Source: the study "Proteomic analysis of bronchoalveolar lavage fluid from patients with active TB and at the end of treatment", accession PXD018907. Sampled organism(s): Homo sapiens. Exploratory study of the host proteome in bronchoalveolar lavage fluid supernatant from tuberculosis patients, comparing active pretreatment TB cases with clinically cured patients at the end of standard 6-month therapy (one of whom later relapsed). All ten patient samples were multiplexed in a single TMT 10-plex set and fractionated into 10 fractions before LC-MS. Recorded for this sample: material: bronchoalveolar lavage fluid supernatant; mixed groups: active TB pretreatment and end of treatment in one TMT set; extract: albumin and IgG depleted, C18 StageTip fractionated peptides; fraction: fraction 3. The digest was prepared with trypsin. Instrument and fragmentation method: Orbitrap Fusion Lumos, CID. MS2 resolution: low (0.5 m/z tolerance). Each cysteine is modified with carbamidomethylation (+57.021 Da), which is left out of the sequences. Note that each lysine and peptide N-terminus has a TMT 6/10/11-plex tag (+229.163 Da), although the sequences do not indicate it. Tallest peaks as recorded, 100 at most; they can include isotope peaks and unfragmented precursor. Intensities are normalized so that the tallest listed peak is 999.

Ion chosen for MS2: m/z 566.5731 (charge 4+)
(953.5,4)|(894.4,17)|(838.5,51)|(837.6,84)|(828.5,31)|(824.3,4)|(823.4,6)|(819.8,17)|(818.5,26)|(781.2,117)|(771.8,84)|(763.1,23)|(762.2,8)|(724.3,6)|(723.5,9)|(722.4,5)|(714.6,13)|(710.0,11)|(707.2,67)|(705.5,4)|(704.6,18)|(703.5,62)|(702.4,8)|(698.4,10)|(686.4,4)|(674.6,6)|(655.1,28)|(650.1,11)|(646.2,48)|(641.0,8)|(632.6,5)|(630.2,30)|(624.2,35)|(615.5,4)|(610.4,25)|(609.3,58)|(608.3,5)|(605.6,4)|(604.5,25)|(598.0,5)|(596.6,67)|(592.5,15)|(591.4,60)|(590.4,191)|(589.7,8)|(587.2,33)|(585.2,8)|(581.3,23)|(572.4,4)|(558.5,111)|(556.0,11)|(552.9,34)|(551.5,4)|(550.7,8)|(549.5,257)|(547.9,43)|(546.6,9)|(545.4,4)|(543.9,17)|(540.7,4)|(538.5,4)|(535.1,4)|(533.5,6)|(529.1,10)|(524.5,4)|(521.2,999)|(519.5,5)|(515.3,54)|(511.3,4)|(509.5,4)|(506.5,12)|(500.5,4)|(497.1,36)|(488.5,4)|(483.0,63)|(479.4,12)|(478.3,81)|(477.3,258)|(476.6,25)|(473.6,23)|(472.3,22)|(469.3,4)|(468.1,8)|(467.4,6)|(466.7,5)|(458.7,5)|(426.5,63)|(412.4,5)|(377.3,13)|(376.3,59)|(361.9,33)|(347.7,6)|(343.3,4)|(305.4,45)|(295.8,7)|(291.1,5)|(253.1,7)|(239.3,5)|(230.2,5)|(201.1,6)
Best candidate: LQ[Deamidated]HLENELTHDIITK - 85%; LQHLEN[Deamidated]ELTHDIITK - 10%
Monoisotopic mass: 2262.2625 Da | Error: +0.3 ppm | Matched intensity: 61% | Bond coverage: 9 of 14 | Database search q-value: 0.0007 | From protein: Alpha-1-antitrypsin (SERPINA1, P01009) | Position in protein: 284-298 | Measured neutral mass: 2262.263 Da
What each peak is for the first candidate:
376.3  y1
477.3  y2
590.4  y3
703.5  y4
818.5  y5
472.3  b2
609.3  b3
305.4  b3²⁺
547.9  b7²⁺
604.5  b8²⁺
781.2  b11²⁺
521.2  b11³⁺
837.6  b12²⁺
558.5  b12³⁺
581.3  a3
771.8  y11²⁺ or b11-H2O²⁺
377.3  y1 M+1
478.3  y2 M+1
610.4  b3 M+1
704.6  y4 M+1